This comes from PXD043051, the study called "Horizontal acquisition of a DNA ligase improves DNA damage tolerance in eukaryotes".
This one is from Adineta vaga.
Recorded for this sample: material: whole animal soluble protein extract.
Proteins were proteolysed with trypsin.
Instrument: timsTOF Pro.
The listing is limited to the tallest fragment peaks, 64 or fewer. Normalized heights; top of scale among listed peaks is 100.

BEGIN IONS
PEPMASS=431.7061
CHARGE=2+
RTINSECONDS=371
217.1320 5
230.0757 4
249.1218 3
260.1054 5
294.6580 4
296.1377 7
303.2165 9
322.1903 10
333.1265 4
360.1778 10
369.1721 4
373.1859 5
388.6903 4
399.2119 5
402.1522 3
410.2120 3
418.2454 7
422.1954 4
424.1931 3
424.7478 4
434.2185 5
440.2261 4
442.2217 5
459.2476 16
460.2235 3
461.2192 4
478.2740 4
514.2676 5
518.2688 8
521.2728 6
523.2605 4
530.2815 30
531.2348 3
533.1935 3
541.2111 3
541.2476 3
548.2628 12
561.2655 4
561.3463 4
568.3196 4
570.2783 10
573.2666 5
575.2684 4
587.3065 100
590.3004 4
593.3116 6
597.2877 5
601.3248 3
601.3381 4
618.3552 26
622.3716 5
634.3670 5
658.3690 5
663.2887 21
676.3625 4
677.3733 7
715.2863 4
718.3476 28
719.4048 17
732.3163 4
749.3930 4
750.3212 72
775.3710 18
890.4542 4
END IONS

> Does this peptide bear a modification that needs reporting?
Nope.

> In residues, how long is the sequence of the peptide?
Residues: 8.

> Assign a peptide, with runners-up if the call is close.
SGMGAHFR, firm, 99%

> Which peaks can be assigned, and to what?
{"internal MGA": 260.1054, "y2": 322.1903, "b4": 333.1265, "y3-NH3": 442.2217, "y3": 459.2476, "y4": 530.2815, "b6": 541.2111, "y5-NH3": 570.2783, "y5": 587.3065, "y6": 718.3476, "y7": 775.3710}